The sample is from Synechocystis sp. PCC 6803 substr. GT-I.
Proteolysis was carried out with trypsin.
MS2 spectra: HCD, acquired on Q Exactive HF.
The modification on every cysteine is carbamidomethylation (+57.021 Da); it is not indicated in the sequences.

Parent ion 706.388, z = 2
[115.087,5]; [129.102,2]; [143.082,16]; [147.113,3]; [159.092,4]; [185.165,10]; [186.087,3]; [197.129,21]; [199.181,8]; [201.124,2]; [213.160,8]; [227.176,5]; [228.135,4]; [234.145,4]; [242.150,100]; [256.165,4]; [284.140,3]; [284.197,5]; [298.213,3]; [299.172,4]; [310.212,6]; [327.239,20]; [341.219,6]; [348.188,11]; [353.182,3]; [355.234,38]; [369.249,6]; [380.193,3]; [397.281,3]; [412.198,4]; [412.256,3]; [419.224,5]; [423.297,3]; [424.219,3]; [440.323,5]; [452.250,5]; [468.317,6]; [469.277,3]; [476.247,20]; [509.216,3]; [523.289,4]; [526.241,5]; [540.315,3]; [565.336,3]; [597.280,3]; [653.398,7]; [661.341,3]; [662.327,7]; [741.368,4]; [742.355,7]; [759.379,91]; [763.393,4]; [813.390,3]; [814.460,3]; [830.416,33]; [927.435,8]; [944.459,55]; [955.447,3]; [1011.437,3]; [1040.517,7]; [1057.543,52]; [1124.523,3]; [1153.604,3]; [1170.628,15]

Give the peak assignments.
y1 +K 147.113; y2 +S 234.145; y3 +N 348.188; y4 +A 419.224; y5 +G 476.247; y6 +W 662.327; y7 +P 759.379; y7++ 380.193; y8 +A 830.416; y9 +N 944.459; y10 +L 1057.543; y11 +I 1170.628; b2 +AA 143.082; b3 +V 242.150; b4 +I 355.234; b5 +L 468.317; b7 +NA 653.398; y1-H2O 129.102; y7-H2O 741.368; y7-NH3 742.355; y8-NH3 813.390; y9-NH3 927.435; y10-NH3 1040.517; y11-NH3 1153.604; b6-NH3 565.336; a2 115.087; a4 327.239; a5 440.323; int(VI-CO) 185.165; int(NA) 186.087; int(IL-CO) 199.181; int(VI) 213.160; int(IL) 227.176; int(LN) 228.135; int(PW) 284.140; int(AVI) 284.197; int(LNA) 299.172; int(ILN) 341.219; int(AVIL) 397.281; int(APWG) 412.198; int(ILNA) 412.256; int(PWGAN) 526.241; W immonium 159.092

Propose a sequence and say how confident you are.
* AAVILNAPWGANSK, 99%

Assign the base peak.
That's b3 at m/z 242.150, in other words the first 3 residues (AAV), charge 1+.